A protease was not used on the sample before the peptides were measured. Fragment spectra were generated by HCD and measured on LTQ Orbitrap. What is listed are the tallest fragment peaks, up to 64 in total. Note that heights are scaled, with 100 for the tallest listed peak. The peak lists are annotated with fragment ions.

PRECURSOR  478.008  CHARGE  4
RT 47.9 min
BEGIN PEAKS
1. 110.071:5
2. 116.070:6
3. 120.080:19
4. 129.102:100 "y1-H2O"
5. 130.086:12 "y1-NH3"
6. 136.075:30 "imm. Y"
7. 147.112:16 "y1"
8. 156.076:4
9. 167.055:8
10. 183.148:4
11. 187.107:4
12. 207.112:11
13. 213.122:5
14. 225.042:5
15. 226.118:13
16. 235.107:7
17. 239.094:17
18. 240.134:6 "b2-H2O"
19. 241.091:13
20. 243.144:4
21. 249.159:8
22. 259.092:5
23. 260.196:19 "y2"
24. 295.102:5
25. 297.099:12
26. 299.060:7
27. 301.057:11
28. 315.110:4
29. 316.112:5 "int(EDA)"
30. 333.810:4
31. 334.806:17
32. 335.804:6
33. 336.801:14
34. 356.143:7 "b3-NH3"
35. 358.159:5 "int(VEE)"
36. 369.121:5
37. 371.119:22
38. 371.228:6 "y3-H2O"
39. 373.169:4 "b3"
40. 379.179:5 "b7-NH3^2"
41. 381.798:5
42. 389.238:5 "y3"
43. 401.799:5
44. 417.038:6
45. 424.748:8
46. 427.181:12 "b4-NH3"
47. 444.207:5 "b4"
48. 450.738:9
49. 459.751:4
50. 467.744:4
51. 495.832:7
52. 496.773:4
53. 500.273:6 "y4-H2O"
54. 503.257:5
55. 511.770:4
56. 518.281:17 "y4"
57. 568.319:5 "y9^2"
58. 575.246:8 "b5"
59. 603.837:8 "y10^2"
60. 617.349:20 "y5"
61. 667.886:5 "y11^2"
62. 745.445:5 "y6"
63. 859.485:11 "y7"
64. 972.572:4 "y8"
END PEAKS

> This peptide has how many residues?
Residues: 16.

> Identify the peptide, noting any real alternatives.
* KEDAMKAYINKVEELK	near certain

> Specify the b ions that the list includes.
b3, b4 and b5.

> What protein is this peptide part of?
Acyl-CoA-binding protein (DBI, P07108), residues 67 to 82.

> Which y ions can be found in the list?
y1, y2, y3, y4, y5, y6, y7, y8, y9, y10 and y11.